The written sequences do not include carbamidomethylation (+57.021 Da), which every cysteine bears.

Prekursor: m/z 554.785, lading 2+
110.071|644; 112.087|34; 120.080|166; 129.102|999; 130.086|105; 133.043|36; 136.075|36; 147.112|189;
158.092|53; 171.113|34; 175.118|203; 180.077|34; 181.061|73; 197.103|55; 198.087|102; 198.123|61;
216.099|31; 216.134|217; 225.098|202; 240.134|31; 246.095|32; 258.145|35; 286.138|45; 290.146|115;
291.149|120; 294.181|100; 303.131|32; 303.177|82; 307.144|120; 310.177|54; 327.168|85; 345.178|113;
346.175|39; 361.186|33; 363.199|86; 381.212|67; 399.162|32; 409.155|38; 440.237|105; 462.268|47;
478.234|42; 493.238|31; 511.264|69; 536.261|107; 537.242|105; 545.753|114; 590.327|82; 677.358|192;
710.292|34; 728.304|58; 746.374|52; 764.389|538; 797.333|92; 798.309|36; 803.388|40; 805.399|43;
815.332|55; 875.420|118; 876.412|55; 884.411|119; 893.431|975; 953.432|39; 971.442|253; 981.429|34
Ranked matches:
1. SKESSQVTSR [confident]
Formula: C43H77N15O19
Theoretical neutral mass: 1107.5520 Da
Intensity explained: 38%
Bond coverage: 8 of 9
From protein: Vacuolar protein sorting-associated protein 45 (VPS45, Q9NRW7)
Protein positions: 556-565
Protein's organism: Homo sapiens
Precursor neutral mass: 1107.555 Da
Order not fixed by the main ion series: T8-S9
Identified fragments: 893.43 y8 | 764.39 y7 | 216.13 b2 | 175.12 y1 | 677.36 y6 | 875.42 y8-H2O | 345.18 b3 | 363.20 y3 | 327.17 b3-H2O | 590.33 y5 | 511.26 y9++ | 198.12 b2-H2O | 876.41 y8-NH3 | 158.09 y1-NH3 | 746.37 b7 | 462.27 y4 | 346.18 y3-NH3 | 112.09 Imm-R-NH3 | 303.13 int. SSQ

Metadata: Species: Homo sapiens. Sample details: strain: HEK293T; material: cells; genotype: overexpression of Flag-tagged Amuc_2172; treatment: bait: Flag-Amuc_2172; extract: anti-Flag immunoprecipitation. Proteolysis was carried out with trypsin. For these measurements the instrument was Orbitrap Fusion Lumos and fragmentation was done by HCD.